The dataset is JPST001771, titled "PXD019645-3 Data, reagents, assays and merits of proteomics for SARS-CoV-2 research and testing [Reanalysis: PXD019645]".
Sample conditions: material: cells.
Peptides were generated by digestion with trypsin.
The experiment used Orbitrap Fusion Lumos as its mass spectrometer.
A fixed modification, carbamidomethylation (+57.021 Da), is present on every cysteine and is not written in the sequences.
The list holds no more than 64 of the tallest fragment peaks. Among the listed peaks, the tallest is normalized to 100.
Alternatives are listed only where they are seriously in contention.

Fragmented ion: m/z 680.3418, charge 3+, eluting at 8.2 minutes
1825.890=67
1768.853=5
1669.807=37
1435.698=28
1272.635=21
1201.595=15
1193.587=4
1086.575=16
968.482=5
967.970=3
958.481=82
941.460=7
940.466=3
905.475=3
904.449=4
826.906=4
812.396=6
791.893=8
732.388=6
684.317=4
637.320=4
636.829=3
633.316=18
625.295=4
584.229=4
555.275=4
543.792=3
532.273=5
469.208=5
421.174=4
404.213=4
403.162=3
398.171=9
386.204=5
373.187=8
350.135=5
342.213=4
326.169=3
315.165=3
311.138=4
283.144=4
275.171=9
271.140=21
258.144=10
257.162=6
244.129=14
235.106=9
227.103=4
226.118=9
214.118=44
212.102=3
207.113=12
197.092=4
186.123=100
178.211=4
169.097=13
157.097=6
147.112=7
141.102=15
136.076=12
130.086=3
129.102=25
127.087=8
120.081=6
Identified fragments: y1 +K (147.112) | y2 +Q (275.171) | y3 +E (404.213) | y4 +Q (532.273) | y5 +T (633.316) | y6 +V (732.388) | y8 +PE (958.481) | y9 +K (1086.575) | y9^2+ (543.792) | y10 +D (1201.595) | y11 +A (1272.635) | y11^2+ (636.829) | y12 +Y (1435.698) | y13^2+ +F (791.893) | y14 +S (1669.807) | y15 +V (1768.853) | y16 +G (1825.890) | b2 +NV (214.118) | b3 +G (271.140) | y1-18 (129.102) | y1-17 (130.086) | y2-18 (257.162) | y2-17 (258.144) | y3-18 (386.204) | y8-18 (940.466) | y8-17 (941.460) | y16-18^2+ (904.449) | b2-17 (197.092) | a2 (186.123) | int. VG (157.097) | int. SF-28 (207.113) | int. PE (227.103) | int. SF (235.106) | int. DK (244.129) | int. FY-28 (283.144) | int. FY (311.138) | int. ADK (315.165) | int. PEV (326.169) | int. YAD (350.135) | int. SFY (398.171) | int. SFYA (469.208) | int. PEVTQ (555.275) | int. PEVTQE (684.317) | Imm-F (120.081) | Imm-Y (136.076)
Shortlist:
1. NVGVSFYADKPEVTQEQK (99%)
PTMs: none; Molecular formula: C90H139N23O31; Theoretical neutral mass: 2038.0007 Da; Precursor mass error: +1.4 ppm; Intensity explained: 86%; Cleavages seen: 15 of 17; Neutral mass: 2038.004 Da; Residues the ladder does not order: N1-V2, P11-E12